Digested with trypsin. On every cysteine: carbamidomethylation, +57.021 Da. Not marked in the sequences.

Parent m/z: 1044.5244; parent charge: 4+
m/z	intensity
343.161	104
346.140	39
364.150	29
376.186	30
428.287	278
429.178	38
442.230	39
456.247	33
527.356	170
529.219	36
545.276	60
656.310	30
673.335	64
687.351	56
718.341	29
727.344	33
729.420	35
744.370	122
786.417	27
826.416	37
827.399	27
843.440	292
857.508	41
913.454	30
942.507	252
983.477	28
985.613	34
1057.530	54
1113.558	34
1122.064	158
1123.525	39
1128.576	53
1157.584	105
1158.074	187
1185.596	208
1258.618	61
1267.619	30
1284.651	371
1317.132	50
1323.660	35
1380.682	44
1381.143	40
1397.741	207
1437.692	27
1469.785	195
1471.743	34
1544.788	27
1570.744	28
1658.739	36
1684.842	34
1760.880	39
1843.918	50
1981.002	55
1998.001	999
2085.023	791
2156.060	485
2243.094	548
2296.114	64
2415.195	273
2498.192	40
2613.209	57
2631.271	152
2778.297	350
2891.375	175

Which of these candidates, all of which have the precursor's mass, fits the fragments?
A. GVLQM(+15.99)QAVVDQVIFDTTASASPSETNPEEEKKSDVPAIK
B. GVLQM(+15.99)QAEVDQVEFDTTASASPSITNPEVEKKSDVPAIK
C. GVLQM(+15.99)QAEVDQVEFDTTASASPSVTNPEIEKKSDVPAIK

Answer A: GVLQM(+15.99)QAVVDQVIFDTTASASPSETNPEEEKKSDVPAIK.

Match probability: 0.99
Assigned peaks: 1998.00 [y18], 2085.02 [y19], 2243.09 [y21], 2156.06 [y20], 1284.65 [b12], 2778.30 [y26], 843.44 [b8], 428.29 [y4], 2415.20 [y23], 942.51 [b9], 1185.60 [b11], 1397.74 [b13], 1469.79 [y13], 2891.38 [y27], 527.36 [y5], 1122.06 [y21(2+)], 2631.27 [y25], 744.37 [b7], 1157.58 [y22(2+)], 343.16 [internal VDQ], 673.34 [b6], 2296.11 [y22-18], 1258.62 [y24(2+)], 545.28 [b5], 2613.21 [y25-18], 1981.00 [y18-17], 1057.53 [b10], 1843.92 [b17-18], 1380.68 [y26-18(2+)], 857.51 [y8], 2498.19 [y24-18], 1381.14 [y26-17(2+)], 346.14 [internal FDT-18], 442.23 [internal VVDQ], 1760.88 [b16], 826.42 [b8-17], 729.42 [y7], 985.61 [y9], 1113.56 [y21-17(2+)], 1684.84 [y15], 456.25 [internal DQVI], 727.34 [b7-17], 656.31 [b6-17], 376.19 [internal IFD], 1267.62 [b12-17], 364.15 [internal FDT], 1437.69 [y27-17(2+)], 1544.79 [b14]